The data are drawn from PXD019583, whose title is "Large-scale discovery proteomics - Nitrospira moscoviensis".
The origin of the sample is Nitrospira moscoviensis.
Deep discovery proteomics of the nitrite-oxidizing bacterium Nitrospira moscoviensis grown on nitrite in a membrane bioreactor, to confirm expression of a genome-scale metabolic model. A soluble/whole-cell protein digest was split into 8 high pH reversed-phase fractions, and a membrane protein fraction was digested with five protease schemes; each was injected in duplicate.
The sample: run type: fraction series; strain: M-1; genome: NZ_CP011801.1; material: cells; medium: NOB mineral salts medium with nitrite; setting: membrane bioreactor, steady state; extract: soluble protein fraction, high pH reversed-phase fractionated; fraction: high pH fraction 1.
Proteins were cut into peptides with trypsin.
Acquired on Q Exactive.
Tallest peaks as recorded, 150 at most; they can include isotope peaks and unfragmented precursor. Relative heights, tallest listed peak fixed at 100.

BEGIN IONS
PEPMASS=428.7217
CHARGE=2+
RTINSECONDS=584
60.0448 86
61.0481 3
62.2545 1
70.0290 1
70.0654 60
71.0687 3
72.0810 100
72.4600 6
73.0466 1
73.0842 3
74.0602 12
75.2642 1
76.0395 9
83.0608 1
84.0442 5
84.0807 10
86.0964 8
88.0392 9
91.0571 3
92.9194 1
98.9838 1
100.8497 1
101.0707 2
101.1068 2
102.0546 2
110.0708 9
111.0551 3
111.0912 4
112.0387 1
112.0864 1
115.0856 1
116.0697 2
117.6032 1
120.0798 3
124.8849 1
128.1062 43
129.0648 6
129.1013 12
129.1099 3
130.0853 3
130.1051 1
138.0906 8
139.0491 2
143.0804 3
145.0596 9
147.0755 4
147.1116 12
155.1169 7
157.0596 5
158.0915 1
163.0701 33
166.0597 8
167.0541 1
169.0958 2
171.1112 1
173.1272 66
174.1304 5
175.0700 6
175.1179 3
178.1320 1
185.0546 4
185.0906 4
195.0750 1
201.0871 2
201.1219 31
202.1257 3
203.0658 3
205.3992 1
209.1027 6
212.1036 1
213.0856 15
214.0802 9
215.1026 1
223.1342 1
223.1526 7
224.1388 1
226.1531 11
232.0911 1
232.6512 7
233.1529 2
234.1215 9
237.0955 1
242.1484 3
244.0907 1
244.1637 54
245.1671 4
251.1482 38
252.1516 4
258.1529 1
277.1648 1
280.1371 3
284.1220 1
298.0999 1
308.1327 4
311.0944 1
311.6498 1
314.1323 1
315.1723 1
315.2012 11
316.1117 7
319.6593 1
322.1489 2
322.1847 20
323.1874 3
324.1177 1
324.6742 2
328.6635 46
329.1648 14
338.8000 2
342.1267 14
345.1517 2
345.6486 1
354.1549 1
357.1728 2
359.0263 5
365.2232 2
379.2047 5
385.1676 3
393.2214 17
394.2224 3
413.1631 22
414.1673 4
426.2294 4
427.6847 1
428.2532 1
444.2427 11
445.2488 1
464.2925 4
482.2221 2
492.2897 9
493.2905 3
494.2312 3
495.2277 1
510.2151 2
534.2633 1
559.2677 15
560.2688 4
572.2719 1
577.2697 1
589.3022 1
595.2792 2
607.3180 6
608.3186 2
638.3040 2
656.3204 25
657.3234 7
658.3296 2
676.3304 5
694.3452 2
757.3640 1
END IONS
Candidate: VTPDEAPK [99%]
Modified residues: none; Chemical formula: C37H61N9O14; Calculated monoisotopic mass: 855.4338 Da; Precursor mass error: -5.8 ppm; Protein's organism: Nitrospira moscoviensis; Stretches of unproven order: none
Explained peaks: 72.0810 (V immonium); 173.1272 (a2+); 70.0654 (P immonium); 244.1637 (y2+); 328.6635 (y6++); 201.1219 (b2+); 656.3204 (y6+); 413.1631 (internal PDEA); 213.0856 (internal PD); 559.2677 (y5+); 329.1648 (y6++ iso1); 342.1267 (internal PDE); 129.1013 (y1-H2O+); 147.1116 (y1+); 74.0602 (T immonium); 444.2427 (y4+); 315.2012 (y3+); 226.1531 (y2-H2O+); 84.0807 (K-NH3 immonium); 88.0392 (D immonium); 657.3234 (y6+ iso1); 316.1117 (internal DEA); 174.1304 (a2+ iso1); 84.0442 (E-H2O immonium); 245.1671 (y2+ iso1); 560.2688 (y5+ iso1); 185.0906 (internal PD-CO); 426.2294 (y4-H2O+); 414.1673 (internal PDEA iso1); 130.0853 (y1-NH3+); 73.0842 (V immonium iso1); 280.1371 (y5++); 202.1257 (b2+ iso1); 71.0687 (P immonium iso1); 102.0546 (E immonium); 169.0958 (internal AP); 101.1068 (K immonium); 658.3296 (y6+ iso2); 638.3040 (y6-H2O+); 510.2151 (internal PDEAP); 201.0871 (internal EA); 445.2488 (y4+ iso1); 324.1177 (internal PDE-H2O); 314.1323 (internal TPD); 130.1051 (y1-H2O+ iso1); 757.3640 (y7+); 319.6593 (y6-H2O++); 298.0999 (internal DEA-H2O)
Probable co-eluting peptide: LHAAVDSSG, 2+, precursor 428.71. Ions: 76.0395 (y1+); 163.0701 (y2+); 251.1482 (b2+); 322.1847 (b3+); 393.2214 (b4+); 492.2897 (b5+); 607.3180 (b6+); 694.3452 (b7+)